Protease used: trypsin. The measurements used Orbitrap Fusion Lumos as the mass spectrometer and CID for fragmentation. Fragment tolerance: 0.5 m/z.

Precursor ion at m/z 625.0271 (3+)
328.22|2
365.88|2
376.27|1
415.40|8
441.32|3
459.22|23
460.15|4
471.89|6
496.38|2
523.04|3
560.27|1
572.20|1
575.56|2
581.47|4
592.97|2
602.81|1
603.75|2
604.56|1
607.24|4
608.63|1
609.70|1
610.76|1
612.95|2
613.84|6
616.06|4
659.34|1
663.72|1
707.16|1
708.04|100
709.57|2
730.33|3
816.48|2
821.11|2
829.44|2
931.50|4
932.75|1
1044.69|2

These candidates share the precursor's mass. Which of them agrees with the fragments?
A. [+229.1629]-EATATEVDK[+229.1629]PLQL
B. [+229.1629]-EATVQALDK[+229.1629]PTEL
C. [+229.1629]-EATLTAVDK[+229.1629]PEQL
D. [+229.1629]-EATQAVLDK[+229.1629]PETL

[+229.1629]-EATQAVLDK[+229.1629]PETL, option D.

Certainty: almost certain, 99%
Fragment matches: 415.40 b6++; 441.32 y4-H2O; 459.22 y4; 460.15 y4 M+1; 471.89 b7++; 523.04 y7++; 708.04 b9++; 730.33 b5; 829.44 b6; 931.50 y6